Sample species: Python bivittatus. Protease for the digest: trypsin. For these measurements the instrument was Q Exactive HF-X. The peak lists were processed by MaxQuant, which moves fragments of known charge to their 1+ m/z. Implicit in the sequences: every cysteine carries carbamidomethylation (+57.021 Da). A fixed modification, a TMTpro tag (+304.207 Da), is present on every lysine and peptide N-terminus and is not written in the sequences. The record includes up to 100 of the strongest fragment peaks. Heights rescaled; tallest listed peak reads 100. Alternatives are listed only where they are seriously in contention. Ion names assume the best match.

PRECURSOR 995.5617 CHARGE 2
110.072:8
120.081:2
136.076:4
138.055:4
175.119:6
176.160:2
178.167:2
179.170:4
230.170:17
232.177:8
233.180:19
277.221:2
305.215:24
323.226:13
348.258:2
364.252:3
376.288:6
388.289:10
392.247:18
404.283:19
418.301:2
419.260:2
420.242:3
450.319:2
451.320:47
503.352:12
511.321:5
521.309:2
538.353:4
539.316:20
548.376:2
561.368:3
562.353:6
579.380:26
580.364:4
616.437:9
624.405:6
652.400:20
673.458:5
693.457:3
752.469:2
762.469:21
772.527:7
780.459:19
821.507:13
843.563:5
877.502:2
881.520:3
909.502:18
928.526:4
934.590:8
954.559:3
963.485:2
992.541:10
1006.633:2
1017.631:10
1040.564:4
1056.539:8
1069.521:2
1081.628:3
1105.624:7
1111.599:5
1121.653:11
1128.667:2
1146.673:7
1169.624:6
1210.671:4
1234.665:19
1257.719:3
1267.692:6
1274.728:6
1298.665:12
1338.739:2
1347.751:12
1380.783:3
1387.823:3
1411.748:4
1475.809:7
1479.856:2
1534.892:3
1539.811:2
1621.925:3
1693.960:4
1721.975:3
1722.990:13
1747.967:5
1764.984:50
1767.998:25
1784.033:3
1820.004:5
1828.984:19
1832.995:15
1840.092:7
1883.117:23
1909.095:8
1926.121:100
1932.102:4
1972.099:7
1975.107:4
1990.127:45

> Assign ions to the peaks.
- Imm-F, 120.081
- cleaved tag, 305.215
- a1, 364.252
- b1, 392.247
- y1, 451.320
- a2, 511.321
- b2-H2O, 521.309
- b2, 539.316
- y2-H2O, 561.368
- y2-NH3, 562.353
- y2, 579.380
- a3, 624.405
- b3, 652.400
- a4, 752.469
- b4, 780.459
- y4, 821.507
- b5, 909.502
- y5, 934.590
- b6-CH4SO, 992.541
- y6-CH4SO, 1017.631
- b6, 1056.539
- y6, 1081.628
- b7-CH4SO, 1105.624
- y7-CH4SO, 1146.673
- b7, 1169.624
- y7, 1210.671
- b8-CH4SO, 1234.665
- y8-CH4SO, 1274.728
- b8, 1298.665
- y8, 1338.739
- b9-CH4SO, 1347.751
- y9-CH4SO, 1387.823
- b9, 1411.748
- b10-CH4SO, 1475.809
- y10-CH4SO, 1534.892
- b10, 1539.811
- prec, 1990.127

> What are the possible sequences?
1. SFLQEM(+15.99)LEIQK - almost certain, 99%